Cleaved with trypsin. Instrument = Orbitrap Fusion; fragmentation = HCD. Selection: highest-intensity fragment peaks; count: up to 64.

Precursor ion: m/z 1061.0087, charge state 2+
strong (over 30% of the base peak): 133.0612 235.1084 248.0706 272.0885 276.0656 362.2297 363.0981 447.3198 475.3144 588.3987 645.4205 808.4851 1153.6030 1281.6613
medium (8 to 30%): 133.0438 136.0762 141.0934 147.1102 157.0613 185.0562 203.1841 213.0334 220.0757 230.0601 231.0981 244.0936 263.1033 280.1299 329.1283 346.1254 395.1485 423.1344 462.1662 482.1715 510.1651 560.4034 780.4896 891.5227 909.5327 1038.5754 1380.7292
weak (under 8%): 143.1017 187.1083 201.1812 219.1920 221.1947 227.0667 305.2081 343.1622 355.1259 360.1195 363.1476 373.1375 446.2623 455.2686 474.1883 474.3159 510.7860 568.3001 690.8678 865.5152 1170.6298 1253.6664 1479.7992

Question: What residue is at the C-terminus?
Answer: Asparagine (N).

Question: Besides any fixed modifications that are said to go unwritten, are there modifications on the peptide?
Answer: Affirmative: an iTRAQ 8-plex tag on the N-terminus and carbamidomethylation on C13.

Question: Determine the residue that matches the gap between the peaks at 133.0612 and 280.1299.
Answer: The gap comes to 147.0687. The residue that fits is phenylalanine (F), residue mass 147.0684.

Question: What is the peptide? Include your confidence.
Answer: [iTRAQ8plex]-GILGYTEDQVVSC[Carbamidomethyl]DFN
Probability: 0.99

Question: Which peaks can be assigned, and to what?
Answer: imm(C(cam)) at 133.0438, y1 at 133.0612, imm(Y) at 136.0762, int(VS) at 187.1083, int(SC[Carbamidomethyl]-CO) at 220.0757, int(SC[Carbamidomethyl]-H2O) at 230.0601, int(TE) at 231.0981, int(DQ) at 244.0936, int(SC[Carbamidomethyl]) at 248.0706, y2-NH3 at 263.1033, int(C[Carbamidomethyl]D) at 276.0656, y2 at 280.1299, int(DQV) at 343.1622, int(TED) at 346.1254, int(EDQ-H2O) at 355.1259, b1 at 362.2297, int(SC[Carbamidomethyl]D) at 363.0981, int(EDQ) at 373.1375, y3 at 395.1485, int(C[Carbamidomethyl]DF) at 423.1344, a2 at 447.3198, int(VSC[Carbamidomethyl]D) at 462.1662, b2 at 475.3144, int(SC[Carbamidomethyl]DF) at 510.1651, a3 at 560.4034, b3 at 588.3987, b4 at 645.4205, a5 at 780.4896, b5 at 808.4851, b6-H2O at 891.5227, b6 at 909.5327, b7 at 1038.5754, b8 at 1153.6030, a9 at 1253.6664, b9 at 1281.6613, b10 at 1380.7292, b11 at 1479.7992

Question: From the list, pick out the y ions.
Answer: y1, y2 and y3.

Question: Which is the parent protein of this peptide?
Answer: Glyceraldehyde-3-phosphate dehydrogenase (GAPDH, P00355), residues 270 to 285 (shared; other genes: 2).

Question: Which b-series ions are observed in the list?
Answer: b1, b2, b3, b4, b5, b6, b7, b8, b9, b10 and b11.